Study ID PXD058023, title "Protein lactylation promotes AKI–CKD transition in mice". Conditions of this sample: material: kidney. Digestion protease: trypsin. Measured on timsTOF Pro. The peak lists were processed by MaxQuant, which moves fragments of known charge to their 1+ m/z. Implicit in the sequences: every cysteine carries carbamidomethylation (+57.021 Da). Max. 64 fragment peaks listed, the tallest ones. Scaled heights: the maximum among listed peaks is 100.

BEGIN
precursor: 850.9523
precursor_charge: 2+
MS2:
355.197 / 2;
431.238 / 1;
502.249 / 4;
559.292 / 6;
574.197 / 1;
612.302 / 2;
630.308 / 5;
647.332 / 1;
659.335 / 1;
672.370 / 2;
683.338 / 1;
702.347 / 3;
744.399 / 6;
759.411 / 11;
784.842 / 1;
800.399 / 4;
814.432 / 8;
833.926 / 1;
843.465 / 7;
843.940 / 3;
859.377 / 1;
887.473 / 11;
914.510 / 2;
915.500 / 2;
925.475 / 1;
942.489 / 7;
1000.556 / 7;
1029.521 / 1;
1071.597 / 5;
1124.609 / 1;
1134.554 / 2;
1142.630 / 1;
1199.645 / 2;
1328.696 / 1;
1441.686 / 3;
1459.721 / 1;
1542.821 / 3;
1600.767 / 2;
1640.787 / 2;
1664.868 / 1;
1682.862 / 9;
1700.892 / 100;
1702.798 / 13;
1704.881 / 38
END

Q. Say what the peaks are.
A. 1700.89 = p; 887.47 = y7; 759.41 = y6; 814.43 = b7; 942.49 = b8; 1000.56 = y8; 559.29 = y4; 630.31 = b5; 1071.60 = y9; 502.25 = b4; 1542.82 = y12; 672.37 = y5; 612.30 = b5-H2O; 1199.65 = y10; 355.20 = b3-H2O; 1029.52 = b9; 1328.70 = y11; 431.24 = y3; 925.48 = b8-NH3; 683.34 = b6-H2O; 1124.61 = b10-H2O

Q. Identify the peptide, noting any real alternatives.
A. ASK(hib)EQALQSLQQQR
Confidence in the match: 90%

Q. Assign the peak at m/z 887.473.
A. That peak, m/z 887.473, is y7: the last 7 residues (QSLQQQR), charge 1+.

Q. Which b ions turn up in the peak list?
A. b4, b5, b7, b8 and b9.

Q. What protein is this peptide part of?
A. Early endosome antigen 1 (Eea1, Q8BL66), residues 744 to 757.